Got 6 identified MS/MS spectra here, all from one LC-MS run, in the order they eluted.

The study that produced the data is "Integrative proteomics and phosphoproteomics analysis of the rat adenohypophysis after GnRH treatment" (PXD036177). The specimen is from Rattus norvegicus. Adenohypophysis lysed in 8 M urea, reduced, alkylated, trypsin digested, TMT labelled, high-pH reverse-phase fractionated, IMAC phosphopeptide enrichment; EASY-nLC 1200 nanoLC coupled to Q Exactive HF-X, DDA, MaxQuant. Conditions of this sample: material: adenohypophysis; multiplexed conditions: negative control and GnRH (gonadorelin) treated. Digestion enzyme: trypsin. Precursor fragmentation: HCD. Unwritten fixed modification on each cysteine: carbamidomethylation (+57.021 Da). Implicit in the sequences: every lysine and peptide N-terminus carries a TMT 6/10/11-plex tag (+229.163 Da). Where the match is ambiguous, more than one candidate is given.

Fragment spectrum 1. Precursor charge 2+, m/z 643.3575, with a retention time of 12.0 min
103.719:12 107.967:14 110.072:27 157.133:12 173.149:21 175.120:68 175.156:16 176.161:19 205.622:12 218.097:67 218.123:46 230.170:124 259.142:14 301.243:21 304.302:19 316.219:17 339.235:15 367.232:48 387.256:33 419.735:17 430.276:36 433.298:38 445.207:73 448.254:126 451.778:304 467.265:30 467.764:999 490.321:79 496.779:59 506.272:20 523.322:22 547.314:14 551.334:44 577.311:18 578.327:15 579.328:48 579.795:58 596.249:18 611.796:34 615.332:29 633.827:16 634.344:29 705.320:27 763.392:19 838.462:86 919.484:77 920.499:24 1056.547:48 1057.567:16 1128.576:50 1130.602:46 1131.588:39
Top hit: HGVTVDATTR - 0.90
Mods: only the fixed ones | Elemental formula: C51[13C]4H93N16[15N]O18 | Cleavages seen: 4 of 9
Explained peaks:
103.719 12 unknown
107.967 14 unknown
110.072 27 H immonium
157.133 12 unknown
173.149 21 unknown
175.120 68 y1
175.156 16 unknown
176.161 19 unknown
205.622 12 unknown
218.097 67 unknown
218.123 46 unknown
230.170 124 whole tag
259.142 14 y2-NH3
301.243 21 unknown
304.302 19 unknown
316.219 17 unknown
339.235 15 a1
367.232 48 b1
387.256 33 unknown
419.735 17 b6^2
430.276 36 unknown
433.298 38 unknown
445.207 73 unknown
448.254 126 y4
451.778 304 unknown
467.265 30 unknown
467.764 999 unknown
490.321 79 unknown
496.779 59 b8-H2O^2
506.272 20 unknown
523.322 22 b3
547.314 14 unknown
551.334 44 unknown
577.311 18 unknown
578.327 15 unknown
579.328 48 unknown
579.795 58 unknown
596.249 18 unknown
611.796 34 unknown
615.332 29 unknown
633.827 16 unknown
634.344 29 precursor-H2O^2
705.320 27 unknown
763.392 19 y7
838.462 86 b6
919.484 77 y9
920.499 24 unknown
1056.547 48 unknown
1057.567 16 unknown
1128.576 50 unknown
1130.602 46 unknown
1131.588 39 unknown

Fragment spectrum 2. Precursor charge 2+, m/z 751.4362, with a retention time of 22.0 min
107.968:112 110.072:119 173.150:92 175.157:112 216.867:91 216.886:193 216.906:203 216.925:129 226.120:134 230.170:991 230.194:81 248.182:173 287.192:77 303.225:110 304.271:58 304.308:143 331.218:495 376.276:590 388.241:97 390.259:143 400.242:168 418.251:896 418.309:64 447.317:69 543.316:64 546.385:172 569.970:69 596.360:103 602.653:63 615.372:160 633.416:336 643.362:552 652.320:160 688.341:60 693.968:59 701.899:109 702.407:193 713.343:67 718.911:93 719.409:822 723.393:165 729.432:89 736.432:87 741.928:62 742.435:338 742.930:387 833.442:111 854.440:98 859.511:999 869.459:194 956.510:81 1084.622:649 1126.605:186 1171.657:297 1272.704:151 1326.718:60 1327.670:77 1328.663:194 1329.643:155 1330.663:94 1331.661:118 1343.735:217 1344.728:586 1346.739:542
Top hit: TSPQPESGIK - 0.99
Mods: only the fixed ones | Elemental formula: C60[13C]8H114N14[15N]2O21 | Cleavages seen: 6 of 9
Explained peaks:
107.968 112 unknown
110.072 119 unknown
173.150 92 unknown
175.157 112 unknown
216.867 91 unknown
216.886 193 unknown
216.906 203 unknown
216.925 129 unknown
226.120 134 int. PQ
230.170 991 whole tag
230.194 81 unknown
248.182 173 unknown
287.192 77 unknown
303.225 110 a1
304.271 58 unknown
304.308 143 unknown
331.218 495 b1
376.276 590 y1
388.241 97 unknown
390.259 143 a2
400.242 168 b2-H2O
418.251 896 b2
418.309 64 unknown
447.317 69 unknown
543.316 64 unknown
546.385 172 y3
569.970 69 unknown
596.360 103 unknown
602.653 63 unknown
615.372 160 a4
633.416 336 y4
643.362 552 b4
652.320 160 unknown
688.341 60 unknown
693.968 59 unknown
701.899 109 unknown
702.407 193 unknown
713.343 67 unknown
718.911 93 unknown
719.409 822 unknown
723.393 165 b5-NH3
729.432 89 unknown
736.432 87 unknown
741.928 62 unknown
742.435 338 precursor-H2O^2
742.930 387 precursor-NH3^2
833.442 111 unknown
854.440 98 unknown
859.511 999 y6
869.459 194 b6
956.510 81 unknown
1084.622 649 y8
1126.605 186 b9
1171.657 297 y9
1272.704 151 unknown
1326.718 60 unknown
1327.670 77 unknown
1328.663 194 unknown
1329.643 155 unknown
1330.663 94 unknown
1331.661 118 unknown
1343.735 217 unknown
1344.728 586 unknown
1346.739 542 unknown

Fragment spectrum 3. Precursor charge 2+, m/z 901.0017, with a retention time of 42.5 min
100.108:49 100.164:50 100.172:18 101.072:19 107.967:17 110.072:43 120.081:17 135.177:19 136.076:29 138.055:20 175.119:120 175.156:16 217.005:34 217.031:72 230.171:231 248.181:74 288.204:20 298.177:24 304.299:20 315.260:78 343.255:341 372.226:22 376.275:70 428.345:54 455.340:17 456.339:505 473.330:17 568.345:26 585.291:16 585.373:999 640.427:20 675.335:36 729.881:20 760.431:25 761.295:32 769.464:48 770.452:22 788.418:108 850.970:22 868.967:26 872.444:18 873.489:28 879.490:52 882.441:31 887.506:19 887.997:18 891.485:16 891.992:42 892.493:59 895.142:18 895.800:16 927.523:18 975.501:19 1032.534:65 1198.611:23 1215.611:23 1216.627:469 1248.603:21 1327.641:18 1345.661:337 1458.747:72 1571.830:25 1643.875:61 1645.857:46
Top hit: LLPSEGTSSDPVTLR - 0.99
Mods: only the fixed ones | Elemental formula: C75[13C]4H134N19[15N]O27 | Cleavages seen: 8 of 14
Explained peaks:
100.108 49 unknown
100.164 50 unknown
100.172 18 unknown
101.072 19 unknown
107.967 17 unknown
110.072 43 unknown
120.081 17 unknown
135.177 19 unknown
136.076 29 unknown
138.055 20 unknown
175.119 120 y1
175.156 16 unknown
217.005 34 unknown
217.031 72 unknown
230.171 231 whole tag
248.181 74 unknown
288.204 20 y2
298.177 24 int. LPS
304.299 20 unknown
315.260 78 a1
343.255 341 b1
372.226 22 y3-NH3
376.275 70 unknown
428.345 54 a2
455.340 17 unknown
456.339 505 b2
473.330 17 unknown
568.345 26 y5-NH3
585.291 16 unknown
585.373 999 y5
640.427 20 b4
675.335 36 unknown
729.881 20 y14^2
760.431 25 unknown
761.295 32 unknown
769.464 48 b5
770.452 22 unknown
788.418 108 unknown
850.970 22 unknown
868.967 26 unknown
872.444 18 unknown
873.489 28 unknown
879.490 52 unknown
882.441 31 unknown
887.506 19 unknown
887.997 18 unknown
891.485 16 unknown
891.992 42 precursor-H2O^2
892.493 59 precursor-NH3^2
895.142 18 unknown
895.800 16 unknown
927.523 18 unknown
975.501 19 unknown
1032.534 65 y10
1198.611 23 b10-H2O
1215.611 23 unknown
1216.627 469 b10
1248.603 21 y12
1327.641 18 y13-H2O
1345.661 337 y13
1458.747 72 y14
1571.830 25 unknown
1643.875 61 unknown
1645.857 46 unknown

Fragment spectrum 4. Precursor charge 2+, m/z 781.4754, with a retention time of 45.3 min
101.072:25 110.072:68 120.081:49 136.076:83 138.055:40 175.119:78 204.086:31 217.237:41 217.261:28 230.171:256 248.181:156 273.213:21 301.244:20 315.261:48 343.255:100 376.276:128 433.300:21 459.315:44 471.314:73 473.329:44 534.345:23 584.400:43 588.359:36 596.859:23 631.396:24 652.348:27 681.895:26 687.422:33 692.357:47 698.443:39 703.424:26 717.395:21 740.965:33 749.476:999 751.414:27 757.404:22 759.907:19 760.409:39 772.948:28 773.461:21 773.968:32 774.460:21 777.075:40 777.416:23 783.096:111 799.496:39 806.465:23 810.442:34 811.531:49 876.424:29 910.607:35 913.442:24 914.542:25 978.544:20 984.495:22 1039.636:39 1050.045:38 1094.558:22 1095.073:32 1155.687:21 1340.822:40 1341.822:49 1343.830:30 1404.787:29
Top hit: LQLNIVEM(+15.99)K - 0.99
Mods: oxidation on M8 | Elemental formula: C64[13C]8H126N14[15N]2O19S | Cleavages seen: 8 of 8
Explained peaks:
101.072 25 Q immonium
110.072 68 unknown
120.081 49 unknown
136.076 83 unknown
138.055 40 unknown
175.119 78 unknown
204.086 31 unknown
217.237 41 unknown
217.261 28 unknown
230.171 256 whole tag
248.181 156 unknown
273.213 21 unknown
301.244 20 unknown
315.261 48 a1
343.255 100 b1
376.276 128 y1
433.300 21 unknown
459.315 44 y2-CH4SO
471.314 73 b2
473.329 44 unknown
534.345 23 unknown
584.400 43 b3
588.359 36 y3-CH4SO
596.859 23 unknown
631.396 24 unknown
652.348 27 y3
681.895 26 unknown
687.422 33 y4-CH4SO
692.357 47 unknown
698.443 39 b4
703.424 26 unknown
717.395 21 unknown
740.965 33 unknown
749.476 999 precursor-CH4SO^2
751.414 27 y4
757.404 22 unknown
759.907 19 unknown
760.409 39 unknown
772.948 28 unknown
773.461 21 unknown
773.968 32 unknown
774.460 21 unknown
777.075 40 unknown
777.416 23 unknown
783.096 111 unknown
799.496 39 unknown
806.465 23 unknown
810.442 34 unknown
811.531 49 b5
876.424 29 unknown
910.607 35 b6
913.442 24 unknown
914.542 25 unknown
978.544 20 y6
984.495 22 unknown
1039.636 39 b7
1050.045 38 unknown
1094.558 22 unknown
1095.073 32 unknown
1155.687 21 unknown
1340.822 40 unknown
1341.822 49 unknown
1343.830 30 unknown
1404.787 29 unknown

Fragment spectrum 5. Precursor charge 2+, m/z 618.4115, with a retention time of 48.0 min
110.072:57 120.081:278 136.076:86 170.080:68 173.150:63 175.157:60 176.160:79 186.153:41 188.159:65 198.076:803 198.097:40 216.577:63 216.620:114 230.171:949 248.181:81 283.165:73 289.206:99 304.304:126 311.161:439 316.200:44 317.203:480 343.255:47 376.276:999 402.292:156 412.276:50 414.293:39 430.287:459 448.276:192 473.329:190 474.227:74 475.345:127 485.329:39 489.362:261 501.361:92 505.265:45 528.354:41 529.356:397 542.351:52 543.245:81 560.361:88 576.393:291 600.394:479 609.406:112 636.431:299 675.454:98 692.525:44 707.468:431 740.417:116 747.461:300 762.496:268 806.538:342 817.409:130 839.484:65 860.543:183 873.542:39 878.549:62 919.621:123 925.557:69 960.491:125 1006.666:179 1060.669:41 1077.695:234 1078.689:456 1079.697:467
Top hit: SIVAFLK - 0.99
Mods: only the fixed ones | Elemental formula: C54[13C]8H104N10[15N]2O13 | Cleavages seen: 6 of 6
Explained peaks:
110.072 57 unknown
120.081 278 F immonium
136.076 86 unknown
170.080 68 unknown
173.150 63 unknown
175.157 60 unknown
176.160 79 unknown
186.153 41 unknown
188.159 65 unknown
198.076 803 unknown
198.097 40 unknown
216.577 63 unknown
216.620 114 unknown
230.171 949 whole tag
248.181 81 unknown
283.165 73 unknown
289.206 99 a1
304.304 126 unknown
311.161 439 unknown
316.200 44 unknown
317.203 480 b1
343.255 47 unknown
376.276 999 y1
402.292 156 a2
412.276 50 b2-H2O
414.293 39 unknown
430.287 459 b2
448.276 192 unknown
473.329 190 unknown
474.227 74 unknown
475.345 127 unknown
485.329 39 unknown
489.362 261 y2
501.361 92 a3
505.265 45 unknown
528.354 41 unknown
529.356 397 b3
542.351 52 unknown
543.245 81 unknown
560.361 88 unknown
576.393 291 unknown
600.394 479 b4
609.406 112 precursor-H2O^2
636.431 299 y3
675.454 98 unknown
692.525 44 unknown
707.468 431 y4
740.417 116 unknown
747.461 300 b5
762.496 268 unknown
806.538 342 y5
817.409 130 unknown
839.484 65 unknown
860.543 183 b6
873.542 39 unknown
878.549 62 unknown
919.621 123 y6
925.557 69 unknown
960.491 125 unknown
1006.666 179 unknown
1060.669 41 unknown
1077.695 234 unknown
1078.689 456 unknown
1079.697 467 unknown

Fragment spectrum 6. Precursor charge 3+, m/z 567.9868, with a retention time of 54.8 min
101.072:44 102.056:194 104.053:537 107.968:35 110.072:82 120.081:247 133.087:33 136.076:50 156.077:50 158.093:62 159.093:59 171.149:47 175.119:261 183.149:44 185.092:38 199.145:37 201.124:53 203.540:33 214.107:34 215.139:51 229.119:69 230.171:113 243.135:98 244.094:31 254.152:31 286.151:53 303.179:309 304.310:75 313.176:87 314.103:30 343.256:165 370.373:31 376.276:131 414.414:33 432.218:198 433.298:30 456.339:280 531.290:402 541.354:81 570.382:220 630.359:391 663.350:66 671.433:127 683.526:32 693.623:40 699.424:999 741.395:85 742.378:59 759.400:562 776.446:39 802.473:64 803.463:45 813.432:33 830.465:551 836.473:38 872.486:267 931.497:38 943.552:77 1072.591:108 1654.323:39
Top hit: ILNEMLEVVEQR - 0.99
Mods: only the fixed ones | Elemental formula: C71[13C]4H129N18[15N]O23S | Cleavages seen: 11 of 11
Explained peaks:
101.072 44 Q immonium
102.056 194 E immonium
104.053 537 M immonium
107.968 35 unknown
110.072 82 unknown
120.081 247 unknown
133.087 33 unknown
136.076 50 unknown
156.077 50 unknown
158.093 62 y1-NH3
159.093 59 unknown
171.149 47 int. VV-CO
175.119 261 y1
183.149 44 unknown
185.092 38 unknown
199.145 37 int. VV
201.124 53 int. EV-CO
203.540 33 unknown
214.107 34 unknown
215.139 51 int. LE-CO
229.119 69 int. EV
230.171 113 whole tag
243.135 98 int. LE
244.094 31 int. NE
254.152 31 unknown
286.151 53 y2-NH3
303.179 309 y2
304.310 75 unknown
313.176 87 unknown
314.103 30 unknown
343.256 165 b1
370.373 31 unknown
376.276 131 unknown
414.414 33 unknown
432.218 198 y3
433.298 30 unknown
456.339 280 b2
531.290 402 y4
541.354 81 unknown
570.382 220 b3
630.359 391 y5
663.350 66 unknown
671.433 127 a4
683.526 32 unknown
693.623 40 unknown
699.424 999 b4
741.395 85 y6-H2O
742.378 59 y6-NH3
759.400 562 y6
776.446 39 unknown
802.473 64 a5
803.463 45 unknown
813.432 33 b5-NH3
830.465 551 b5
836.473 38 unknown
872.486 267 y7
931.497 38 unknown
943.552 77 b6
1072.591 108 b7
1654.323 39 unknown